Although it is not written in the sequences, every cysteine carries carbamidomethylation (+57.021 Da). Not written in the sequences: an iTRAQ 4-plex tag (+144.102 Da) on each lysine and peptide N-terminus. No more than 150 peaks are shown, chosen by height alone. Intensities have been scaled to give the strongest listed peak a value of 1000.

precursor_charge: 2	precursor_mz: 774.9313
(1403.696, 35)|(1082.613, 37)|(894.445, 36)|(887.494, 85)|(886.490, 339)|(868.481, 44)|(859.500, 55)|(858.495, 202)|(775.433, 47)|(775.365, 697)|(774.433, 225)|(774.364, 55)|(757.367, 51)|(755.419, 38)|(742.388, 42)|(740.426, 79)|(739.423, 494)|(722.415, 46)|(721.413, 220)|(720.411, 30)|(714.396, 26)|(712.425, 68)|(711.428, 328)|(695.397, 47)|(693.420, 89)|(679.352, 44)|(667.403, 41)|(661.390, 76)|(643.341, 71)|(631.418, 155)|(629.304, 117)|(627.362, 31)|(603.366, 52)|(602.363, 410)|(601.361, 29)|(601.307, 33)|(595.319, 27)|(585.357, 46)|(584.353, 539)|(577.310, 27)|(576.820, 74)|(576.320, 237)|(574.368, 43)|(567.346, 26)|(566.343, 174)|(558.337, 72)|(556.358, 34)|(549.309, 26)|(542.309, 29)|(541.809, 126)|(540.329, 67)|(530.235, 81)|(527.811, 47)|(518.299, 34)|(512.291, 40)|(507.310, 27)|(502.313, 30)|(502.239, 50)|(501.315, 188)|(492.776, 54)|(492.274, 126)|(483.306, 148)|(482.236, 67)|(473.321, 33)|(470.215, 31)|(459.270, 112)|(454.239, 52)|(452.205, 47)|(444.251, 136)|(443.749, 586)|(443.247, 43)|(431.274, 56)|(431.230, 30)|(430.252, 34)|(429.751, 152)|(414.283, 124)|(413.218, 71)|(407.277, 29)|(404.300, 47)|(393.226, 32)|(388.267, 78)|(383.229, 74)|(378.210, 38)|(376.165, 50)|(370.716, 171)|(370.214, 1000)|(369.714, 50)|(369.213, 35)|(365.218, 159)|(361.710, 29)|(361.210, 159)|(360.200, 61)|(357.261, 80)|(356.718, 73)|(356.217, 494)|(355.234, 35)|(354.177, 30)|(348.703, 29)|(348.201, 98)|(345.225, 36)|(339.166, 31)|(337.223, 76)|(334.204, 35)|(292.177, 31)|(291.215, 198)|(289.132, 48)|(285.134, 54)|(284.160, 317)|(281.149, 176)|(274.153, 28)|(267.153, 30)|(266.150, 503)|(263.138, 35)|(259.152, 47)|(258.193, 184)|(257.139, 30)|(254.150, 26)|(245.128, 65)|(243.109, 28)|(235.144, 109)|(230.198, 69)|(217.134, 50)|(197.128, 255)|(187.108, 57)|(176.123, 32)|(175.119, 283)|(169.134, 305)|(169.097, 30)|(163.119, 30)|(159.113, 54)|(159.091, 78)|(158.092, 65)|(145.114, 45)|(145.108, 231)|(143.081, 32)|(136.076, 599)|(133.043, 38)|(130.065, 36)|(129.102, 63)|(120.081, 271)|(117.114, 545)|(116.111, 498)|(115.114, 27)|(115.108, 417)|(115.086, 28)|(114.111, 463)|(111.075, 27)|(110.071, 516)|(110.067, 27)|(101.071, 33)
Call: IVGSTHFPVSVYV
Estimated probability: 99%
Mods: only the fixed ones; Chemical formula: C71[13C]3H113N16[15N]O19; Monoisotopic mass: 1547.8470 Da; Precursor mass error: +0.7 ppm; Matched intensity: 66%; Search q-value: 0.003; Source protein: Zona pellucida-binding protein 1 (Zpbp, Q62522); Precursor neutral mass: 1547.848 Da; Residues whose order the peaks leave open: S10-V11, Y12-V13
Annotated peaks: H immonium 110.071; H immonium iso1 111.075; reporter 114.111; reporter 115.108; reporter 115.114; reporter 116.111; reporter 117.114; F immonium 120.081; Y immonium 136.076; tag ion 145.108; int VS-CO 159.113; int VS-H2O 169.097; int PV-CO 169.134; int VS 187.108; int PV 197.128; int FP-CO 217.134; a(1) 230.198; int FP 245.128; int HF-CO 257.139; b(1) 258.193; y(2)-H2O 263.138; int PVS-H2O 266.150; int PVS-H2O iso1 267.153; y(2) 281.149; int PVS 284.160; int HF 285.134; b(2) 357.261; b(6)-H2O++ 361.210; b(6)-H2O++ iso1 361.710; b(6)++ 370.214; b(6)++ iso1 370.716; int PVSV 383.229; b(3) 414.283; int FPVS 431.230; b(7)++ 443.749; b(7)++ iso1 444.251; a(4) 473.321; b(4)-H2O 483.306; b(8)++ 492.274; b(8)++ iso1 492.776; b(4) 501.315; b(9)++ 541.809; b(9)++ iso1 542.309; a(5) 574.368; b(10)-H2O++ 576.320; b(10)-H2O++ iso1 576.820; b(5)-H2O 584.353; b(5)-H2O iso1 585.357; b(5) 602.363; b(5) iso1 603.366; a(6) 711.428; a(6) iso1 712.425; b(6)-H2O 721.413; b(6)-H2O iso1 722.415; b(6) 739.423; b(6) iso1 740.426; a(7) 858.495; a(7) iso1 859.500; b(7)-H2O 868.481; b(7) 886.490; b(7) iso1 887.494; b(9) 1082.613

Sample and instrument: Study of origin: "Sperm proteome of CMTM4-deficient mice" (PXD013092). The analysed material came from Mus musculus. Proteins were digested with trypsin. Source instrument: Q Exactive.